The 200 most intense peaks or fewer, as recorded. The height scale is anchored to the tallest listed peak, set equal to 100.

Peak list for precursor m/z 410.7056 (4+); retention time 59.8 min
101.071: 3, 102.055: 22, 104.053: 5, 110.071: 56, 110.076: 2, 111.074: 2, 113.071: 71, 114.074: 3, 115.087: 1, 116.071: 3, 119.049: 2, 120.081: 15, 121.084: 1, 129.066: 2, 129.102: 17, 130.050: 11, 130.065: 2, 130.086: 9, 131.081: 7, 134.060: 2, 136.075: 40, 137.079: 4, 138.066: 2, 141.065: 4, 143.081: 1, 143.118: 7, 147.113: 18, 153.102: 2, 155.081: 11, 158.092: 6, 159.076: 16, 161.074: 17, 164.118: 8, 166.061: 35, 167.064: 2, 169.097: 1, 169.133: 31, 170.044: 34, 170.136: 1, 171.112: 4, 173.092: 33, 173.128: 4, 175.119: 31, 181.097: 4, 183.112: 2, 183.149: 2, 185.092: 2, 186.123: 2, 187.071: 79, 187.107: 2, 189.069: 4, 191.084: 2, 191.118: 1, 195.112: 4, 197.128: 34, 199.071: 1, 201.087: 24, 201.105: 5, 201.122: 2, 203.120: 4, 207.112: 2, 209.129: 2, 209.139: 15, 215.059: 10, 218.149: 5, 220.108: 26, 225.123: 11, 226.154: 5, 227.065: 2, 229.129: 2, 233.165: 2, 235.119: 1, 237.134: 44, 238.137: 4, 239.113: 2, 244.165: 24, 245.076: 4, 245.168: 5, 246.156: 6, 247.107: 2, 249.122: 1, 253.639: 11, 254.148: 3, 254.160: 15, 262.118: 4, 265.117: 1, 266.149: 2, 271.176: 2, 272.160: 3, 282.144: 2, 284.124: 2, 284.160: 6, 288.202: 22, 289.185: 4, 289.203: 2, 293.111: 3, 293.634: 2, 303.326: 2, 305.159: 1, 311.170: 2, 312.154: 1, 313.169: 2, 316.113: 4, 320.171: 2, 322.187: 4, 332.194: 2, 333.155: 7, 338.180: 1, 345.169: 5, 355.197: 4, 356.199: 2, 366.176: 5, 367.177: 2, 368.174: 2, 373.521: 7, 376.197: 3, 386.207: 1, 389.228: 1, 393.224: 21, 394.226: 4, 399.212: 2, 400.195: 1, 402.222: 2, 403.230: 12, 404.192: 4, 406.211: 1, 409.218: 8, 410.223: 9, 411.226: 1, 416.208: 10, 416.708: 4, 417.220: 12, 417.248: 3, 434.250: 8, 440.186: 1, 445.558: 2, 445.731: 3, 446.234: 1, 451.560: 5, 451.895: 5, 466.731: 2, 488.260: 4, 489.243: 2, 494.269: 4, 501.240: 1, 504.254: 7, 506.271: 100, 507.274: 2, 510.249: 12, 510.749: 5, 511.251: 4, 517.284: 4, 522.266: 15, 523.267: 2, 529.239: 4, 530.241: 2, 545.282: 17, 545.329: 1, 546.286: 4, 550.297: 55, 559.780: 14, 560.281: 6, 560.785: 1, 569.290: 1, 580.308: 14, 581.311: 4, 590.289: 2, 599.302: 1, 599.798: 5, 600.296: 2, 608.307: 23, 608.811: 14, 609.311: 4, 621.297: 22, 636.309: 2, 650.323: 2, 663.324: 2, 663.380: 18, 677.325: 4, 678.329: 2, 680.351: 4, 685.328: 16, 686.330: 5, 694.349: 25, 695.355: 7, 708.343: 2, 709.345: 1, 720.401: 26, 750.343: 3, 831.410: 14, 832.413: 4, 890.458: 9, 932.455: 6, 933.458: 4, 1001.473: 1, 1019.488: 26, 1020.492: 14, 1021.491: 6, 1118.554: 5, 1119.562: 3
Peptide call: GMVHPVSTHNYELR
Conf.: very strong, 99%
Calculated mass: 1638.7937 Da
Precursor error: -0.2 ppm
Intensity explained: 30%
Observed mass: 1638.793 Da
Assignments: 102.055 immonium E, 104.053 immonium M, 110.071 immonium H, 111.074 immonium H+i, 136.075 immonium Y, 137.079 immonium Y+i, 158.092 y1-NH3, 161.074 a2, 175.119 y1, 189.069 b2, 209.129 y3(2+), 266.149 PVS-H2O internal, 271.176 y2-NH3, 282.144 y4-NH3(2+), 284.160 PVS internal, 288.202 y2, 289.203 y2+i, 368.174 MVH internal, 373.521 y9(3+), 416.208 y6(2+), 416.708 y6(2+)+i, 417.248 y3, 440.186 STHN internal, 451.560 y11(3+), 451.895 y11(3+)+i, 466.731 y7(2+), 501.240 y8-H2O(2+), 510.249 y8(2+), 510.749 y8(2+)+i, 511.251 y8(2+)+2i, 522.266 PVSTH internal, 523.267 PVSTH internal+i, 559.780 y9(2+), 560.281 y9(2+)+i, 560.785 y9(2+)+2i, 580.308 y4, 581.311 y4+i, 599.302 y10-H2O(2+), 599.798 y10-NH3(2+), 600.296 y10-NH3(2+)+i, 608.307 y10(2+), 608.811 y10(2+)+i, 609.311 y10(2+)+2i, 636.309 PVSTHN internal, 677.325 y5-NH3, 678.329 y5-NH3+i, 680.351 a7, 694.349 y5, 695.355 y5+i, 708.343 b7, 709.345 b7+i, 831.410 y6, 832.413 y6+i, 932.455 y7, 933.458 y7+i, 1001.473 y8-H2O, 1019.488 y8, 1020.492 y8+i, 1021.491 y8+2i, 1118.554 y9, 1119.562 y9+i

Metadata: Sample details: organism: microbial mat metagenome (Epsilon- and Gammaproteobacteria); material: filamentous microbial biofilm; setting: shallow-water marine gas vent, about 3 m depth; extract: total protein, Laemmli buffer and urea, in-gel trypsin digest; method: label-free nanoLC-MS/MS, C18, Q Exactive HF, data-dependent acquisition. Cleavage enzyme: trypsin.